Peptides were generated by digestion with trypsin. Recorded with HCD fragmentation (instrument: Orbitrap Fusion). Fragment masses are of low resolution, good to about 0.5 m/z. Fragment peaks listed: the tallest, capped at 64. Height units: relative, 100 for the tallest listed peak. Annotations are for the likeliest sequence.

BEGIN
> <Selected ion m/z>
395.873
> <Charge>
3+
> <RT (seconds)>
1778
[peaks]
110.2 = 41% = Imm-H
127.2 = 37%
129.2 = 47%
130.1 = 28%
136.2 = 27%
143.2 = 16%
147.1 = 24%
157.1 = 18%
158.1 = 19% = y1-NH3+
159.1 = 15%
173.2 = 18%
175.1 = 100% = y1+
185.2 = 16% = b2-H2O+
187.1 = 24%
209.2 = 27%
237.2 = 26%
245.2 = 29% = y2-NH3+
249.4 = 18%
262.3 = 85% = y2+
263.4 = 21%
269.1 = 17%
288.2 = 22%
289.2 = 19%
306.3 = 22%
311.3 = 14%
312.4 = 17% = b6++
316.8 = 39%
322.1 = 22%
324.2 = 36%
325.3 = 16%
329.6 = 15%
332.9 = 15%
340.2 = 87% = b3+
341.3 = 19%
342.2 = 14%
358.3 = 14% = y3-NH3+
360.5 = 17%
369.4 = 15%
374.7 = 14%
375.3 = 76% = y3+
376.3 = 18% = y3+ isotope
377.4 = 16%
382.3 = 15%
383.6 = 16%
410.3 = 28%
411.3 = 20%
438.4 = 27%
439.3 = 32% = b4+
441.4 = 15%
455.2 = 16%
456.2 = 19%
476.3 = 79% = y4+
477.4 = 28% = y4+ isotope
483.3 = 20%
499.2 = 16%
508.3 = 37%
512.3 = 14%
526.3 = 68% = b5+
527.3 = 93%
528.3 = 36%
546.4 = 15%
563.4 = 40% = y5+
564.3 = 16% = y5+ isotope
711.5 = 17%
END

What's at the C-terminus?
Arginine (R).

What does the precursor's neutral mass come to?
1184.597 Da, the result of (m/z minus 1.00728) times 3.

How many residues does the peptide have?
Its length is 11 residues.

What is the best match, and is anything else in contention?
AMHVSPSTLSR [99%]

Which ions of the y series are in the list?
y1, y2, y3, y4 and y5.

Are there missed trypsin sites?
No missed sites.

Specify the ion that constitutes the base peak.
Peak at m/z 175.1, assigned y1+: the last residue (R), charge 1+.